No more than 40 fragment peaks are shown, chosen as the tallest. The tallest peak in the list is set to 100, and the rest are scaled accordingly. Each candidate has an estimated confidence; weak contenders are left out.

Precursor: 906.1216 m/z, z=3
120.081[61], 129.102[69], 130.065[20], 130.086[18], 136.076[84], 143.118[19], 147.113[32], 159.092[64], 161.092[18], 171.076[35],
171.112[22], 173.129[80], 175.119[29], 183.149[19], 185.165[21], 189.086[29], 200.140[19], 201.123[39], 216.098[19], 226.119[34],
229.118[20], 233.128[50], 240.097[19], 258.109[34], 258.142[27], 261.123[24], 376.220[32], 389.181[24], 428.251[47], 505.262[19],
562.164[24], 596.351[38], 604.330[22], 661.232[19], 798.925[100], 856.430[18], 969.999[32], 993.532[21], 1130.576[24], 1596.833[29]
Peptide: STSSSGSALGAVDPQLQHFIEVETQK, very likely
PTMs: none; Chemical formula: C116H186N32O43; Mass error: +2.9 ppm; Bond coverage: 10 of 25; From protein: Mitochondrial import inner membrane translocase subunit Tim8 A (Timm8a1, Q9WVA2); Protein positions: 4-29; Neutral mass: 2715.343 Da; Order not shown by the fragments: S1-T2, S3-L9, G10-V12, P14-Q17, F19-E21, T24-Q25
Matched peaks:
798.925,y13++
129.102,y1-H2O
120.081,immonium F
201.123,internal-EV-CO
171.076,b2-H2O
258.109,b3-H2O
226.119,internal-PQ
376.220,y3
147.113,y1
969.999,y17++
189.086,b2
1596.833,y13
258.142,y2-NH3
1130.576,y9
604.330,y5
171.112,internal-LG
993.532,y8
229.118,internal-EV
505.262,y4
143.118,internal-LG-CO
216.098,internal-GSA
161.092,a2
130.086,y1-NH3
856.430,y14++

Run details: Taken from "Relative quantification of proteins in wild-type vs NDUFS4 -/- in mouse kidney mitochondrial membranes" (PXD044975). Source organism: Mus musculus. Peptides were generated by digestion with trypsin. Setup: Q Exactive HF, HCD.